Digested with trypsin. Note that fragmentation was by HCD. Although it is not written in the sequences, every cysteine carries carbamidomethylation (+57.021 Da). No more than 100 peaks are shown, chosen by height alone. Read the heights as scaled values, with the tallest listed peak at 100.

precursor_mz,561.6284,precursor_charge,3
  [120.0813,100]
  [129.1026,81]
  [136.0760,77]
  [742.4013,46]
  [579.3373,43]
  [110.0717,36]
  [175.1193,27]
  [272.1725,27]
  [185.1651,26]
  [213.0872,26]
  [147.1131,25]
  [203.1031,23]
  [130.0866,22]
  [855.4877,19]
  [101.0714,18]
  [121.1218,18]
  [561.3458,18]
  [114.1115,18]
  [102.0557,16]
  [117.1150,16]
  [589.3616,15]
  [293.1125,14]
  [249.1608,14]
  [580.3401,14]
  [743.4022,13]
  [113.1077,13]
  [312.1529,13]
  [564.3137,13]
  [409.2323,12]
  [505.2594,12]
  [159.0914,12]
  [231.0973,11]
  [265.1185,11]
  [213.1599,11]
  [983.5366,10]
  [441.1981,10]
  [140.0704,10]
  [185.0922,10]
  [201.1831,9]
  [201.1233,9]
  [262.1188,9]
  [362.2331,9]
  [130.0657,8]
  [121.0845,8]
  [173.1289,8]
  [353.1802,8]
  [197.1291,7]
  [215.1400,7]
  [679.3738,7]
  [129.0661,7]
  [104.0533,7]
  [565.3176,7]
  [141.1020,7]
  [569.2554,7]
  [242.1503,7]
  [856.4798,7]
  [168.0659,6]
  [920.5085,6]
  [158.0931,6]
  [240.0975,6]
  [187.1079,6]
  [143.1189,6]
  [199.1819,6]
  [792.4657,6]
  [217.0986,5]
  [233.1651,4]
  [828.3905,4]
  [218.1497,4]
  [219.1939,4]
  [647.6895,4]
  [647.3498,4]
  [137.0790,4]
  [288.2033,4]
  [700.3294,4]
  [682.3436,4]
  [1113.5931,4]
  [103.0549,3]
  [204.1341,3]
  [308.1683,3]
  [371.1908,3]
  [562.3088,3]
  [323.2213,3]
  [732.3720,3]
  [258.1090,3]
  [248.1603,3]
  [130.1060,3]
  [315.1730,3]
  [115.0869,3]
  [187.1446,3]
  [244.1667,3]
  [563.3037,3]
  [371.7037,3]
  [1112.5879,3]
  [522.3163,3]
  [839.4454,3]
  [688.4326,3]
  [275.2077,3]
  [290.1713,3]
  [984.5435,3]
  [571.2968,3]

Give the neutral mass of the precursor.
1681.863 Da [(m/z − 1.00728) × 3].

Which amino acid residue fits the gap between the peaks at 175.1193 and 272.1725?
With a residue mass of 97.0528, proline (P) matches the gap of 97.0532.

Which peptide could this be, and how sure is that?
KMPDVEQLYGLHPR
Confidence: high, 99%

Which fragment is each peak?
175.1193 y(1) +R, 272.1725 y(2) +P, 409.2323 y(3) +H, 522.3163 y(4) +L, 579.3373 y(5) +G, 290.1713 y(5)(2+), 742.4013 y(6) +Y, 371.7037 y(6)(2+), 855.4877 y(7) +L, 983.5366 y(8) +Q, 1112.5879 y(9) +E, 571.2968 b(5), 700.3294 b(6) +E, 828.3905 b(7) +Q, 158.0931 y(1)-NH3, 353.1802 internal EQL-H2O, 371.1908 internal EQL, 441.1981 internal PDVE, 569.2554 internal PDVEQ, 682.3436 internal PDVEQL, 101.0714 imm(Q), 102.0557 imm(E), 104.0533 imm(M), 110.0717 imm(H), 136.0760 imm(Y), 137.0790 imm(Y)+i, 580.3401 y(5)+i, 743.4022 y(6)+i, 984.5435 y(8)+i, 1113.5931 y(9)+i